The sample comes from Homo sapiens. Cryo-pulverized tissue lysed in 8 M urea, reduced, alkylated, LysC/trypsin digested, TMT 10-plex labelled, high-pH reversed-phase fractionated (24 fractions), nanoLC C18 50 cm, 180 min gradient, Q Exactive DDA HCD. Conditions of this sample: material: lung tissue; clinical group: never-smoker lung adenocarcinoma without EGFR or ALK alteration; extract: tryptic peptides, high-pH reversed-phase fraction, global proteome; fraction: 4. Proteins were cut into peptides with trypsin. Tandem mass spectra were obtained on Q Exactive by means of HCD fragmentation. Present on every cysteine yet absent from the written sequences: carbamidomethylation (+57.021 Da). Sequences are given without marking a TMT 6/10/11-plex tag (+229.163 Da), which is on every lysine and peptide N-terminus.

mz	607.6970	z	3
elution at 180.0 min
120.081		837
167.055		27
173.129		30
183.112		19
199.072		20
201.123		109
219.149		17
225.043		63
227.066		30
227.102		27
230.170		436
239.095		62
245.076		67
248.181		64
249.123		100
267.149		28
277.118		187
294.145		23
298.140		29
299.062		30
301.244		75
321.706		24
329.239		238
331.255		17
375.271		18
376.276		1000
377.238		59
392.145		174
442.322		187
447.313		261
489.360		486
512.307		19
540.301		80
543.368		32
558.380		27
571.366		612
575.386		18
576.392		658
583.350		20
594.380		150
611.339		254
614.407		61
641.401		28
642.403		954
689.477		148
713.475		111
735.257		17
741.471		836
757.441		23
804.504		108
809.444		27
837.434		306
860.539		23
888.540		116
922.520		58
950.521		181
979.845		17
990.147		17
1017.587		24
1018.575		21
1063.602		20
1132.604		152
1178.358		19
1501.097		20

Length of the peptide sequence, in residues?
12 residues in total.

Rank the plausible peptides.
1. VIEAVFEDLSLK (0.99)

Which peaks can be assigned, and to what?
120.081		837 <F immonium>
167.055		27 <none>
173.129		30 <internal-LS-CO>
183.112		19 <internal-LS-H2O>
199.072		20 <none>
201.123		109 <internal-LS>
219.149		17 <none>
225.043		63 <none>
227.066		30 <internal-ED-H2O>
227.102		27 <none>
230.170		436 <cleaved tag>
239.095		62 <none>
245.076		67 <internal-ED>
248.181		64 <none>
249.123		100 <internal-FE-CO>
267.149		28 <none>
277.118		187 <internal-FE>
294.145		23 <none>
298.140		29 <none>
299.062		30 <none>
301.244		75 <a1>
321.706		24 <none>
329.239		238 <b1>
331.255		17 <none>
375.271		18 <none>
376.276		1000 <y1>
377.238		59 <none>
392.145		174 <internal-FED>
442.322		187 <b2>
447.313		261 <none>
489.360		486 <y2>
512.307		19 <none>
540.301		80 <none>
543.368		32 <a3>
558.380		27 <y3-H2O>
571.366		612 <b3>
575.386		18 <none>
576.392		658 <y3>
583.350		20 <none>
594.380		150 <none>
611.339		254 <none>
614.407		61 <a4>
641.401		28 <none>
642.403		954 <b4>
689.477		148 <y4>
713.475		111 <a5>
735.257		17 <none>
741.471		836 <b5>
757.441		23 <none>
804.504		108 <y5>
809.444		27 <none>
837.434		306 <none>
860.539		23 <a6>
888.540		116 <b6>
922.520		58 <none>
950.521		181 <none>
979.845		17 <none>
990.147		17 <none>
1017.587		24 <b7>
1018.575		21 <none>
1063.602		20 <none>
1132.604		152 <b8>
1178.358		19 <none>
1501.097		20 <none>